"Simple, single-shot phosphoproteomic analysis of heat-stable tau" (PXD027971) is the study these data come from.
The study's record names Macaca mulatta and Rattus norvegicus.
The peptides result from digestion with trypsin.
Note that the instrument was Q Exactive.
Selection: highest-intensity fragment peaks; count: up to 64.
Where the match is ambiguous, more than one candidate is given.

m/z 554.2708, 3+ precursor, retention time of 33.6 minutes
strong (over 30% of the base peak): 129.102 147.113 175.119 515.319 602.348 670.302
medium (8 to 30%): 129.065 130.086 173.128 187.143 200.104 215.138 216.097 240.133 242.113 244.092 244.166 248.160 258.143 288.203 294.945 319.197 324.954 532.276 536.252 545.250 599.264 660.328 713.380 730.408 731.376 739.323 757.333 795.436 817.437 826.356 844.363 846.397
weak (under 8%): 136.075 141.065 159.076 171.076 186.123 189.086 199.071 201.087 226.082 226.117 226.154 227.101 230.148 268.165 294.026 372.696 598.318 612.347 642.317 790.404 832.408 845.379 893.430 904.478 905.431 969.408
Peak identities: 147.113 y1 +K | 248.160 y2 +T | 319.197 y3 +A | 515.319 y5 +PV | 602.348 y6 +S | 730.408 y7 +Q | 817.437 y8 +S | 904.478 y9 +S | 226.154 b2 +KP | 599.264 b5 +EED | 670.302 b6 +A | 757.333 b7 +S | 844.363 b8 +S | 129.102 y1-H2O | 130.086 y1-NH3 | 230.148 y2-H2O | 713.380 y7-NH3 | 739.323 b7-H2O | 826.356 b8-H2O | 141.065 internal AS-H2O | 159.076 internal AS | 216.097 internal SQ | 227.101 internal PE | 268.165 internal PVA
Assignment: KPEEDASSSQSPVATK [firm]
PTMs: none
Formula: C68H113N19O29
Intensity explained: 54%
Observed mass: 1659.791 Da